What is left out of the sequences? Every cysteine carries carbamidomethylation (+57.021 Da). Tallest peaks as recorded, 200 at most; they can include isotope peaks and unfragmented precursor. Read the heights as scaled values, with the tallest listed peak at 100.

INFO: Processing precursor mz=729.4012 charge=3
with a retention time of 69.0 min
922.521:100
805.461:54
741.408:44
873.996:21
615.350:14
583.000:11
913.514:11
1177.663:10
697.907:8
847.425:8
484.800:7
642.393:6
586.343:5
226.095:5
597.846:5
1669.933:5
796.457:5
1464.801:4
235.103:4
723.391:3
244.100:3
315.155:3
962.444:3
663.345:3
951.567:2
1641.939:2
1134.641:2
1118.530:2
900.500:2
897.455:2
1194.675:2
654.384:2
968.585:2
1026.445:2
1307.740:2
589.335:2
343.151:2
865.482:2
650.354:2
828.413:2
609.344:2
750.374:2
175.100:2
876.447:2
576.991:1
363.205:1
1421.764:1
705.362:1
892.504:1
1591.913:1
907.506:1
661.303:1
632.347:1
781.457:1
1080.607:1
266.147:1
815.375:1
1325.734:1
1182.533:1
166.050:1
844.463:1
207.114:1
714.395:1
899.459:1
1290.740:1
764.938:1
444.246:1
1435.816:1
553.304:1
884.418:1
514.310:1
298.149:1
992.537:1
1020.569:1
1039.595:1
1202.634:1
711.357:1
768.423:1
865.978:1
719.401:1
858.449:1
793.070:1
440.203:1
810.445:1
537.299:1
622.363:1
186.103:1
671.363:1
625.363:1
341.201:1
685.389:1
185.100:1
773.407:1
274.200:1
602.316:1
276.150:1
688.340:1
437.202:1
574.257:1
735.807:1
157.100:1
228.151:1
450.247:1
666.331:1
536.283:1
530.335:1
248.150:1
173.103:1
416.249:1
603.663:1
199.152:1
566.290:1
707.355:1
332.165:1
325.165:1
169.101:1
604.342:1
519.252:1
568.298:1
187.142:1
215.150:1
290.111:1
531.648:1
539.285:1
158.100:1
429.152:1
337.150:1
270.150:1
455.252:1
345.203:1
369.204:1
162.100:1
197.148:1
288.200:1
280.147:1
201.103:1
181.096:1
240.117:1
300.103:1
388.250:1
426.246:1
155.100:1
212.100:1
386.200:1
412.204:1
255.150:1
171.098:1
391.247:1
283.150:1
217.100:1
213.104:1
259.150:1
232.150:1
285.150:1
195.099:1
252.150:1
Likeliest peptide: [+42.0106]-SNVPHKSSLPEGIRPGTVLR [90%]
PTMs: acetylation on the N-terminus; Monoisotopic mass: 2185.1967 Da; Precursor error: -6.8 ppm; Matched intensity: 74%; Bond coverage: 10 of 19; Source protein: Galectin-7 (LGALS7, P47929); Observed mass: 2185.182 Da; Stretches of unproven order: S1-V3, P10-E11, G12-R14, P15-V18, L19-R20
Annotated peaks: y2 288.200, int KSSL 416.249, b4 440.203, y9^2+ 484.800, b10-H2O^2+ 536.283, int PEGIR 553.304, y11-NH3^2+ 589.335, y11^2+ 597.846, y17^3+ 615.350, y6-NH3 625.363, y6 642.393, int PHKSSL 650.354, y12^2+ 654.384, b6-NH3 688.340, y13^2+ 697.907, b6 705.362, precursor-H2O^3+ 723.391, y14^2+ 741.408, y7-NH3 781.457, y15-H2O^2+ 796.457, y15^2+ 805.461, y16-NH3^2+ 865.482, y16-NH3^2+ isotope 865.978, y16^2+ 873.996, y17-H2O^2+ 913.514, y17^2+ 922.521, y9-NH3 951.567, y9 968.585, y19-NH3^2+ 1020.569, y10-NH3 1080.607, y11-NH3 1177.663, y11 1194.675, y12-NH3 1290.740, y14-NH3 1464.801, y15-H2O 1591.913

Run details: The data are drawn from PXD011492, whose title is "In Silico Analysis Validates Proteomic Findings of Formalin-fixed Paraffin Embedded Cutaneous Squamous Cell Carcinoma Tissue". Organism of origin: Homo sapiens. The study profiles the proteome of cutaneous squamous cell carcinoma against normal skin using formalin-fixed paraffin-embedded, laser-capture microdissected tissue. Tumor and matched normal skin from the same patients were analysed by label-free LC-MS/MS, and the altered proteins were checked against public protein and gene expression databases. The sample: material: skin tissue, formalin-fixed paraffin-embedded, laser-capture microdissected; clinical group: cutaneous squamous cell carcinoma tumor. Protease used: trypsin. Measurements were performed with LTQ Orbitrap as the instrument.